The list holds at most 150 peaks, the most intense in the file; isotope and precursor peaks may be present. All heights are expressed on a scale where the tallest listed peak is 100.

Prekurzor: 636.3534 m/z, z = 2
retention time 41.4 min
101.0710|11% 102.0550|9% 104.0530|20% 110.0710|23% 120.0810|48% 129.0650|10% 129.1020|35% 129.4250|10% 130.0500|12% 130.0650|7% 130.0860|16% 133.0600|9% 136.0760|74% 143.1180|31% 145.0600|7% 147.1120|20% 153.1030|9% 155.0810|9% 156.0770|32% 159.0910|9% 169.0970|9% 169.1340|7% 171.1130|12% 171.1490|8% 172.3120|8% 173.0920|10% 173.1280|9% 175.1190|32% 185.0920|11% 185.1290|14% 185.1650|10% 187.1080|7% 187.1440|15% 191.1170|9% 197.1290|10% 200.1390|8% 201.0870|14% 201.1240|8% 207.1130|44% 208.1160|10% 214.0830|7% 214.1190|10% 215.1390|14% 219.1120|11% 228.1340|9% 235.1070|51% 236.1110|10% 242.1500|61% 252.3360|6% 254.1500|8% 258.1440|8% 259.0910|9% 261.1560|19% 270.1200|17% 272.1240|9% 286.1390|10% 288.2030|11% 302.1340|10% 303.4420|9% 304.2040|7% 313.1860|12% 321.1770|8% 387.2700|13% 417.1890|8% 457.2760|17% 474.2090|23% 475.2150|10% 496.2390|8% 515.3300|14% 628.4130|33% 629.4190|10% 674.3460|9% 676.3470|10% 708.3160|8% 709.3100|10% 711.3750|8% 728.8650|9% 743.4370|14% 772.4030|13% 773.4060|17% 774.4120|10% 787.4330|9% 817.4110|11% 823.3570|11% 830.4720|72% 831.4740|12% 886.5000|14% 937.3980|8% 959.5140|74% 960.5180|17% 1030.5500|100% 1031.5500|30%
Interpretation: AGIAESDLQVIR
How sure: 99%
Modifications: none; Monoisotopic mass: 1270.6881 Da; Precursor mass error: +3.2 ppm; Explained intensity: 34%; Bond coverage: 10 of 11; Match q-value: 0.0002; Neutral mass: 1270.692 Da
Fragment ions: y1 (175.12) | y2 (288.20) | y3 (387.27) | y4 (515.33) | y5 (628.41) | y6 (743.44) | y7 (830.47) | y8 (959.51) | y9 (1030.55) | b2 (129.07) | b3 (242.15) | b4 (313.19) | a2 (101.07) | imm(E) (102.06) | y5 isotope (629.42) | y7 isotope (831.47) | y8 isotope (960.52) | y9 isotope (1031.55)

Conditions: The study's record names Homo sapiens and Mycobacterium tuberculosis H37Rv. Recorded for this sample: material: exhaled breath condensate; extract: total protein, trypsin digest. Proteins were digested with trypsin. Instrument: Q Exactive HF-X.